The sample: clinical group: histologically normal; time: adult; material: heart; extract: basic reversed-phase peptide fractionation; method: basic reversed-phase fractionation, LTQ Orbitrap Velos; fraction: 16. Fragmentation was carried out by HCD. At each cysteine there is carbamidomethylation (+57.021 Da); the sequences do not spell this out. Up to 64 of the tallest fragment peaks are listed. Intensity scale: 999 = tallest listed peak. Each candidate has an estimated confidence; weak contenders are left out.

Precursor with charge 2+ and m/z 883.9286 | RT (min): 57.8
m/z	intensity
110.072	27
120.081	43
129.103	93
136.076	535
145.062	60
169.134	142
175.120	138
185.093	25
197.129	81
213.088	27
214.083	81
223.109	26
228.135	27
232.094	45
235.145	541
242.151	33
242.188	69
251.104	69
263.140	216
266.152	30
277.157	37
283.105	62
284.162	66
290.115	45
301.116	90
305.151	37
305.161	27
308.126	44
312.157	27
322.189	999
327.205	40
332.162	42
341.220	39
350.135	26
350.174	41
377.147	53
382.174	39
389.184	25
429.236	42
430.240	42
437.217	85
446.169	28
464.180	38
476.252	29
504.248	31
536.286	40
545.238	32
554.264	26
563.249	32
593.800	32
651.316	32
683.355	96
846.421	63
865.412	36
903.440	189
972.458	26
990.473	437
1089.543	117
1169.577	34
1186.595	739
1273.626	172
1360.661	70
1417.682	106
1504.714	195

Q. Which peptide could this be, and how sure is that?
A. VYSGSSPVSGYFVDFR 99%

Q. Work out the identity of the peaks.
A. 120.081 (F immonium) | 136.076 (Y immonium) | 145.062 (internal-SG) | 169.134 (internal-PV-CO) | 175.120 (y1) | 185.093 (internal-SP) | 197.129 (internal-PV) | 214.083 (internal-SGS-H2O) | 223.109 (internal-YS-CO) | 232.094 (internal-SGS) | 235.145 (a2) | 251.104 (internal-YS) | 263.140 (b2) | 266.152 (internal-SPV-H2O) | 284.162 (internal-SPV) | 290.115 (internal-YSG-H2O) | 305.161 (y2-NH3) | 308.126 (internal-YSG) | 322.189 (y2) | 332.162 (b3-H2O) | 350.174 (b3) | 389.184 (b4-H2O) | 437.217 (y3) | 504.248 (internal-PVSGY) | 536.286 (y4) | 563.249 (b6-H2O) | 593.800 (y10 2+) | 651.316 (internal-PVSGYF) | 683.355 (y5) | 846.421 (y6) | 903.440 (y7) | 972.458 (y8-H2O) | 990.473 (y8) | 1089.543 (y9) | 1169.577 (y10-NH3) | 1186.595 (y10) | 1273.626 (y11) | 1360.661 (y12) | 1417.682 (y13) | 1504.714 (y14)